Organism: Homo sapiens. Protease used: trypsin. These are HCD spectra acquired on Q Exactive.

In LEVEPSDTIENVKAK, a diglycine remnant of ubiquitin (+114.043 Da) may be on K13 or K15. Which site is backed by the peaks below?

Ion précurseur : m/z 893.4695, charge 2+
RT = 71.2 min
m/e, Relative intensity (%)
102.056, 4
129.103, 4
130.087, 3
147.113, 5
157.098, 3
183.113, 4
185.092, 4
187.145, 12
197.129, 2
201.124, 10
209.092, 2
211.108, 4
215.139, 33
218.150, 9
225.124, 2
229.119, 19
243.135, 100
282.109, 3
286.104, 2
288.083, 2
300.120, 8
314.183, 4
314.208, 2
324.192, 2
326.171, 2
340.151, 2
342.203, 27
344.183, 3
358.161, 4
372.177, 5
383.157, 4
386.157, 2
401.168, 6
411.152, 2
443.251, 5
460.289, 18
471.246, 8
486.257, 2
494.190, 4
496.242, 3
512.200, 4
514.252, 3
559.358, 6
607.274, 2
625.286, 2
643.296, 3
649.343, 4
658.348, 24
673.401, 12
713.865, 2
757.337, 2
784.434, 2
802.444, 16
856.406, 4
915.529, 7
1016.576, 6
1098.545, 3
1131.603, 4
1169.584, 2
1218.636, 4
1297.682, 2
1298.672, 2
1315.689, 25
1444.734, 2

Assigned site K13: LEVEPSDTIENVK(gg)AK. Evidence: y1 at 147.113 and y2 at 218.150. Fits K13. Does not fit K15.

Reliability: almost certain, 99%
Matched peaks: {"102.056": "E immonium", "129.103": "y1-H2O", "130.087": "y1-NH3", "147.113": "y1", "157.098": "PS-CO internal", "185.092": "PS internal", "201.124": "y2-NH3", "211.108": "EV-H2O internal", "215.139": "a2", "218.150": "y2", "225.124": "b2-H2O", "229.119": "EV internal", "243.135": "b2", "282.109": "PSD-H2O internal", "300.120": "PSD internal", "314.183": "K(gg)A internal", "314.208": "a3", "324.192": "b3-H2O", "326.171": "VEP internal", "340.151": "EVE-H2O internal", "342.203": "b3", "344.183": "TIE internal", "358.161": "EVE internal", "401.168": "PSDT internal", "443.251": "a4", "460.289": "y3", "471.246": "b4", "514.252": "PSDTI internal", "559.358": "y4", "643.296": "PSDTIE internal", "649.343": "y11-H2O²⁺", "658.348": "y11²⁺", "673.401": "y5", "713.865": "y12-H2O²⁺", "784.434": "y6-H2O", "802.444": "y6", "915.529": "y7", "1016.576": "y8", "1131.603": "y9", "1218.636": "y10", "1297.682": "y11-H2O", "1298.672": "y11-NH3", "1315.689": "y11", "1444.734": "y12"}